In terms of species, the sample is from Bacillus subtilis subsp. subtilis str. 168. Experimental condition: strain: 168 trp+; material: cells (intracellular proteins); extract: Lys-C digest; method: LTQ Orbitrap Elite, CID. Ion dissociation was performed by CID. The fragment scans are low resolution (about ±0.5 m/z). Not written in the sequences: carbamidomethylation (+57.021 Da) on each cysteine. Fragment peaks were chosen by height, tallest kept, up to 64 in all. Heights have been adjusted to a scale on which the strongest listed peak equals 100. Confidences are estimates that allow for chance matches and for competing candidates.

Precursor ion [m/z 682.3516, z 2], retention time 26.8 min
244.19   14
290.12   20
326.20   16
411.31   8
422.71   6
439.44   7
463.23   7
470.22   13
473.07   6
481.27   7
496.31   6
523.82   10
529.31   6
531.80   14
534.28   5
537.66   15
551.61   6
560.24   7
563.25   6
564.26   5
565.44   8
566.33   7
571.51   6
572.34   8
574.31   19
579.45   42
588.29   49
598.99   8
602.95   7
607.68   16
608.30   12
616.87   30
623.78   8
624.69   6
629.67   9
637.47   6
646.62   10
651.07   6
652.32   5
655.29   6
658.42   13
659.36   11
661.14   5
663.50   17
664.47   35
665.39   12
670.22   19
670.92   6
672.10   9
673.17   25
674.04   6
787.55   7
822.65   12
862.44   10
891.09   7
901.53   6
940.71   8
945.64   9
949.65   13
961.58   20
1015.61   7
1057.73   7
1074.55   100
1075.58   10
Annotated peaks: y3 (290.12), b4 (463.23), b5-17 (560.24), y10^2+ (572.34), b10-18^2+ (579.45), b10^2+ (588.29), b11^2+ (616.87), y6 (658.42), precursor-18^2+ (673.17), y7 (787.55), b7 (862.44), y8 (901.53), b8 (961.58), y9 (1015.61), b9 (1074.55), b9 isotope (1075.58)
Potential peptides:
1. YGQNNERVITGL (confidence 99%)
Modifications: none | Chemical formula: C58H94N18O20 | Calculated monoisotopic mass: 1362.6892 Da | Error: -0.4 ppm | Share of listed intensity explained: 44% | Bond coverage: 10 of 11 | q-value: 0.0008 | Protein match: Small ribosomal subunit protein uS8 (rpsH, P12879) | Location: 66-77 | Organism: Bacillus subtilis | Order not shown by the fragments: Y1-G2